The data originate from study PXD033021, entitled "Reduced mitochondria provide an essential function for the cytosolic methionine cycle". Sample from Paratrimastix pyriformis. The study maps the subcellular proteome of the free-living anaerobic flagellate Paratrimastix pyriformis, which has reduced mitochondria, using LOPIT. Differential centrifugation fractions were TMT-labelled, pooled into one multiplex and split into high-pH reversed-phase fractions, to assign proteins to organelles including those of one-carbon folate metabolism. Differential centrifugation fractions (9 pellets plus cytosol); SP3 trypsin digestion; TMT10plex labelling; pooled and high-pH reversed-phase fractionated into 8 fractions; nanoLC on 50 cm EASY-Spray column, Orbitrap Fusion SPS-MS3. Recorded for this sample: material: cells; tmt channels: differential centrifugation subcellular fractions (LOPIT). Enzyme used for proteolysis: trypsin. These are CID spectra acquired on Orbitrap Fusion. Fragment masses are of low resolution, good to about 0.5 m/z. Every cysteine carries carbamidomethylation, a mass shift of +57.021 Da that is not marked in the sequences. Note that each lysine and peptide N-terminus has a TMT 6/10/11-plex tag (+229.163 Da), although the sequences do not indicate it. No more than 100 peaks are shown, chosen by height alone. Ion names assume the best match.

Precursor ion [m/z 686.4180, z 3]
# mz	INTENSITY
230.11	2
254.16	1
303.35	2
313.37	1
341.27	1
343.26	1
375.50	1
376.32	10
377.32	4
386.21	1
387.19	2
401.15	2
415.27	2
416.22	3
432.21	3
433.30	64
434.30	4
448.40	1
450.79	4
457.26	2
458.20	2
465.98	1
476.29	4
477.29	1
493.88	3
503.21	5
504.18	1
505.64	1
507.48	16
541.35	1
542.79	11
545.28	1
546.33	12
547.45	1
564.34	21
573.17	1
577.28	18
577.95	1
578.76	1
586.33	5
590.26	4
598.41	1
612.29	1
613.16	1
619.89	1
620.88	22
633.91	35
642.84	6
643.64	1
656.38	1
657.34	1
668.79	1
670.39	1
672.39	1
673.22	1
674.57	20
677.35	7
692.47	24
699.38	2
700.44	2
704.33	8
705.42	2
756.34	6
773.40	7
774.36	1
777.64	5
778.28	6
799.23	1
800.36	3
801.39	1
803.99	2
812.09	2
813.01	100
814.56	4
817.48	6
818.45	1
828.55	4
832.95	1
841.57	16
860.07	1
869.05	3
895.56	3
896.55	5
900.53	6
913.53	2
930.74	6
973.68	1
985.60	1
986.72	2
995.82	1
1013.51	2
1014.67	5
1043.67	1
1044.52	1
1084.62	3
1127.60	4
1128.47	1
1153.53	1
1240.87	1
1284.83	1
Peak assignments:
376.32	y1
433.30	y2
674.57	y4
900.53	b6
507.48	b7++
1084.62	b8
542.79	b8++
586.33	b9++
642.84	b10++
692.47	b11++
813.01	b13++
416.22	y2-NH3
620.88	y10-NH3++
577.28	b9-H2O++
633.91	b10-H2O++
432.21	a2
546.33	y3 or a3
434.30	y2 isotope
Peptide: ETNQVVLASLVQLGK [99%]
PTMs: only the fixed ones; Formula: C86[13C]8H163N21[15N]2O27; Precursor mass error: +1.2 ppm; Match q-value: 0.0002; Protein match: Flagella associated protein (PAPYR_3879, A0ABQ8ULT4); Taxon: Paratrimastix pyriformis; Residues whose order the peaks leave open: E1-V6, Q12-L13